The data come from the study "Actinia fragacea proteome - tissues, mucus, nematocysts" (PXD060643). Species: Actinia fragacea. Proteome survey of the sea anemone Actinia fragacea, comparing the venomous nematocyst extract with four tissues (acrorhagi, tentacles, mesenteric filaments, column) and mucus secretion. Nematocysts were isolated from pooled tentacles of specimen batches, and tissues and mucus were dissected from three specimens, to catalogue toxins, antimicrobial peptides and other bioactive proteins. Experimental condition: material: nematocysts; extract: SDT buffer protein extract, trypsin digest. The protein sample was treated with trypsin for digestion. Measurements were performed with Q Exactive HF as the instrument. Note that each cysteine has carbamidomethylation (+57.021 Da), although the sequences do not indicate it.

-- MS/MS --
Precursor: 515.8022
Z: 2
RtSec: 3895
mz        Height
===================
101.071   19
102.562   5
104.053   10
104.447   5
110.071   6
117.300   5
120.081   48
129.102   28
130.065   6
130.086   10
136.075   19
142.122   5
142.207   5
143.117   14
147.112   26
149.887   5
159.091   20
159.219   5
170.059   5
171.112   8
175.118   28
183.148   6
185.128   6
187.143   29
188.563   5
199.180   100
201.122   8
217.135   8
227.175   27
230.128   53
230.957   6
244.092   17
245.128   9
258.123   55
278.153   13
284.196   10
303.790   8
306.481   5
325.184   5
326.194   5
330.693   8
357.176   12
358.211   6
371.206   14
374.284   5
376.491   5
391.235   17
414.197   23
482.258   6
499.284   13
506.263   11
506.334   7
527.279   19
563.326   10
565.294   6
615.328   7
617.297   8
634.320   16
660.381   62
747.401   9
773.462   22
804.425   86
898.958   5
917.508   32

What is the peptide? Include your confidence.
ILGIQDLMK
Estimated confidence: 99%
Lower-ranked matches: none found

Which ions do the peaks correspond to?
147.112 y1; 278.153 y2; 391.235 y3; 506.263 y4; 634.320 y5; 747.401 y6; 804.425 y7; 917.508 y8; 227.175 b2; 284.196 b3; 129.102 y1-H2O; 130.086 y1-NH3; 617.297 y5-NH3; 199.180 a2; 357.176 int IQD; 414.197 int GIQD; 101.071 Imm-Q; 104.053 Imm-M

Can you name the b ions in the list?
b2 and b3.

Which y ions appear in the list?
y1, y2, y3, y4, y5, y6, y7 and y8.

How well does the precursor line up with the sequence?
m/z (calc) = 515.8019; error = +0.6 ppm.